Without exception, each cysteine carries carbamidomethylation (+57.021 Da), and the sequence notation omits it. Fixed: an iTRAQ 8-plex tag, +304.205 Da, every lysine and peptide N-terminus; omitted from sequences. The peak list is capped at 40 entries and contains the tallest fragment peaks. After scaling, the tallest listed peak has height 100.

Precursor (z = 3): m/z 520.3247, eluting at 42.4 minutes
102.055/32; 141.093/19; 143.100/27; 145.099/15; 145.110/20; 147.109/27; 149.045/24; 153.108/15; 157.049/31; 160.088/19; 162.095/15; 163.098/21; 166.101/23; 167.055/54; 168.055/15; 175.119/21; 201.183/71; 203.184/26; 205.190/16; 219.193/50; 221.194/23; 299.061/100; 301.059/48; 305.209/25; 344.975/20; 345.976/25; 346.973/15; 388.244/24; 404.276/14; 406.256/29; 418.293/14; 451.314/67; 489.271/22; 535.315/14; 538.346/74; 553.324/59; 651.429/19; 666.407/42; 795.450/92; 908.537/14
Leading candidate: TFLELLSK
How sure: 99%
Mods: only the fixed ones
Formula: C59[13C]14H123N15[15N]2O19
Cleavages seen: 7 of 7
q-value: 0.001
Stretches of unproven order: none
Assigned peaks: {"imm(E)": 102.055, "tag ion": 305.209, "b1": 406.256, "y1": 451.314, "b2-H2O": 535.315, "y2": 538.346, "b2": 553.324, "y3": 651.429, "b3": 666.407, "b4": 795.450, "b5": 908.537}

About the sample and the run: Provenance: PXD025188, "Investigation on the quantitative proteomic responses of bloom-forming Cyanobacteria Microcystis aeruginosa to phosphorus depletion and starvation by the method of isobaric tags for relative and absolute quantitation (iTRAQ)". The origin of the sample is Microcystis aeruginosa. Digestion: trypsin. Setup: Q Exactive HF, HCD.